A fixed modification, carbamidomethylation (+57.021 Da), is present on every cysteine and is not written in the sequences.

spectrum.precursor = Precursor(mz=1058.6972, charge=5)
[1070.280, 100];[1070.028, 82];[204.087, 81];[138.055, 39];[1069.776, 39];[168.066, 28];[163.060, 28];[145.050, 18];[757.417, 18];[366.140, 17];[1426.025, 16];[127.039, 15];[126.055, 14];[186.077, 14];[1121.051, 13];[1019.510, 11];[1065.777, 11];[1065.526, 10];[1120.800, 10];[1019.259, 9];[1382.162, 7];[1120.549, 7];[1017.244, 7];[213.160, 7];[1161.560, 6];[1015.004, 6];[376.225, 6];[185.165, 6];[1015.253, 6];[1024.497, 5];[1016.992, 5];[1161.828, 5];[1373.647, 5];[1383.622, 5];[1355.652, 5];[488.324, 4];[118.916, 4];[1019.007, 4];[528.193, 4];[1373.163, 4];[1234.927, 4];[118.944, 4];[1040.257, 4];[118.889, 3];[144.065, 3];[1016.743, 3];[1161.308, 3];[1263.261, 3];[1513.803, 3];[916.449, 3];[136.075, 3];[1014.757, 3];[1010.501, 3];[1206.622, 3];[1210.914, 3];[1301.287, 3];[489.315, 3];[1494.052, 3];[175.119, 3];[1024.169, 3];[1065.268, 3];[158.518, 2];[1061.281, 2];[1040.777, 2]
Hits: no peptide assigned

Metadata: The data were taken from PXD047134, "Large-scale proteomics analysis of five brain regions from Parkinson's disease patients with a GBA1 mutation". The sample originates from Homo sapiens. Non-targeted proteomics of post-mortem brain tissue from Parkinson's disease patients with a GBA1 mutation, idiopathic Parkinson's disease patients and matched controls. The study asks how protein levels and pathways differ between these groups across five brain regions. Recorded for this sample: material: brain tissue; clinical group: idiopathic Parkinson's disease. Digestion enzyme: trypsin. Measured on Q Exactive HF (HCD).